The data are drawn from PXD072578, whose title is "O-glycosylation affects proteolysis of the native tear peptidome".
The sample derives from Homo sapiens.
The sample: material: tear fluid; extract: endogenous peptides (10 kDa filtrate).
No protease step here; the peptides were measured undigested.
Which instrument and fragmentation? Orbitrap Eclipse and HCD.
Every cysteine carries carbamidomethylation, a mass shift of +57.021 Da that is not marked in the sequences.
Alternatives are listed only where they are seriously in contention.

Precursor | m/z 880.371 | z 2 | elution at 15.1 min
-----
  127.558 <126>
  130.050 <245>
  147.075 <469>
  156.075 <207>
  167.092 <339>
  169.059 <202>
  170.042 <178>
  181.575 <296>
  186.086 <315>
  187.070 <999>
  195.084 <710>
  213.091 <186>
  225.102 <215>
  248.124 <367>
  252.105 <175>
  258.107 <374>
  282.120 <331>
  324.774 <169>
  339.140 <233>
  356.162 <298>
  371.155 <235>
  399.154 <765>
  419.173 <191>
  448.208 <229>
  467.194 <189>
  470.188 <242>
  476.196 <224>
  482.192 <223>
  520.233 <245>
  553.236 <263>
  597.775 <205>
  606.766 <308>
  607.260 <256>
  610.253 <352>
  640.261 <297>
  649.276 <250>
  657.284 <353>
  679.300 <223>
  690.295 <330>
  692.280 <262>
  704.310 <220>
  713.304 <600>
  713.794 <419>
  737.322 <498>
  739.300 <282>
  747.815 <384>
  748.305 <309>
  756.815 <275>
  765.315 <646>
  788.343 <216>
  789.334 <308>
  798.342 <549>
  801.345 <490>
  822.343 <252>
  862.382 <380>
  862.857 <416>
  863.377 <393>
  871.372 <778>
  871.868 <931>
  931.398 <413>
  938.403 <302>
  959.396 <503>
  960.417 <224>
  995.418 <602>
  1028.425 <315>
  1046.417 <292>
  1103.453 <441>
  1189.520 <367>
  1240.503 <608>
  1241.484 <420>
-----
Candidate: [Gln->pyro-Glu]-QTGEATGHGHSGHGQSTQ
Posterior probability: 99%
Calculated mass: 1758.7306 Da; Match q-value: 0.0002; Order not fixed by the main ion series: Q1-T2, G3-E4, G7-H8
Labelled peaks:
147.075	y1 +Q
248.124	y2 +T
520.233	y5 +GQS
657.284	y6 +H
801.345	y8 +SG
938.403	y9 +H
995.418	y10 +G
1189.520	y12 +GH
213.091	b2 +[Gln->pyro-Glu]-QT
399.154	b4 +GE
470.188	b5 +A
765.315	b8 +TGH
822.343	b9 +G
959.396	b10 +H
1046.417	b11 +S
1103.453	b12 +G
1240.503	b13 +H
649.276	b14²⁺ +G
713.304	b15²⁺ +Q
756.815	b16²⁺ +S
130.050	y1-NH3
640.261	y6-NH3
737.322	y15-NH3²⁺
553.236	b6-H2O
610.253	b7-H2O
1028.425	b11-H2O
747.815	b16-H2O²⁺
748.305	b16-NH3²⁺
798.342	b17-H2O²⁺
371.155	a4
931.398	a10
871.372	precursor-H2O²⁺
871.868	precursor-NH3²⁺
169.059	GE-H2O internal
186.086	GQ internal
187.070	GE internal
258.107	GEA internal
282.120	GHS internal
339.140	GHSG internal